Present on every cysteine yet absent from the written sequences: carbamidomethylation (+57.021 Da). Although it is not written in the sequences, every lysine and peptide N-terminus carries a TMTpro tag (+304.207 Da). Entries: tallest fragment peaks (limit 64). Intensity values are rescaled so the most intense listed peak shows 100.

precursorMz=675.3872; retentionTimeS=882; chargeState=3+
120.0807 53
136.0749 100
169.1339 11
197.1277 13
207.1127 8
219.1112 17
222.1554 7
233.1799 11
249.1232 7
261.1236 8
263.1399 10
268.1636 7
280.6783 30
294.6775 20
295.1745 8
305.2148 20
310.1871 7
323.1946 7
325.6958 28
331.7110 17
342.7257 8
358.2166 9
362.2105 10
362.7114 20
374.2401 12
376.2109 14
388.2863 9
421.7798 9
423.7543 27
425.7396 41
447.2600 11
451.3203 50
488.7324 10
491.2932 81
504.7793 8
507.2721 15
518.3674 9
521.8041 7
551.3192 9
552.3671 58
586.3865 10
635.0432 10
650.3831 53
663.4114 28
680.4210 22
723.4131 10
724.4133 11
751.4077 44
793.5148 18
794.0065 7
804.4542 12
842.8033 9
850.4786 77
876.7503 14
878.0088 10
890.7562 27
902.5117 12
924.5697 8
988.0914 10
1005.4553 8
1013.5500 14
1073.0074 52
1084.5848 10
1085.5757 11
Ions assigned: 451.3203 y1 +K, 552.3671 y2 +T, 680.4210 y3 +Q, 793.5148 y4 +L, 491.2932 b1 +W, 751.4077 b3 +PY, 850.4786 b4 +V, 1013.5500 b5 +Y, 1084.5848 b6 +A, 663.4114 y3-NH3, 331.7110 y3-H2O(2+), 723.4131 a3, 219.1112 internal AF, 261.1236 internal PY, 263.1399 internal YV, 120.0807 F immonium, 136.0749 Y immonium, 305.2148 intact tag
Candidate peptides:
1. WPYVYAFLQTK | 0.99
Modified residues: only the fixed ones | Theoretical neutral mass: 2023.1428 Da | Precursor error: -1.5 ppm | Matched intensity: 49%

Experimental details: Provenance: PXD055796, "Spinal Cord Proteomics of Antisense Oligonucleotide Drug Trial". Source species: Homo sapiens. Digestion protease: trypsin. Setup: Orbitrap Astral, HCD.